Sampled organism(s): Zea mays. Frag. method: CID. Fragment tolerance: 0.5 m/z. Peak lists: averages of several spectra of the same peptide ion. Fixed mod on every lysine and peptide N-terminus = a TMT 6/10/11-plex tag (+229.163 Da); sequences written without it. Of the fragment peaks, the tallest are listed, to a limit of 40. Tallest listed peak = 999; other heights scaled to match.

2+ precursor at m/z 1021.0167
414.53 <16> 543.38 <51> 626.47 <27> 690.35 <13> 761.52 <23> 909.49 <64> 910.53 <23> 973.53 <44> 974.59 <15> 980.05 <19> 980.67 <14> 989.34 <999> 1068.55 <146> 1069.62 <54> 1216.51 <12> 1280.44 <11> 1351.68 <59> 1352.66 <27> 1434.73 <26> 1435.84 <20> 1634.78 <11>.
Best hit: LAEM(ox)PADSGYPAYLAAR
Assignment confidence: 0.90
Formula: C88[13C]4H142N21[15N]O28S; Matched intensity: 26%; Cleavages seen: 4 of 16
Fragment matches:
1068.55,y10
1351.68,y13
1069.62,y10+i
543.38,b3
973.53,b7
1352.66,y13+i
761.52,y7
974.59,b7+i
690.35,b4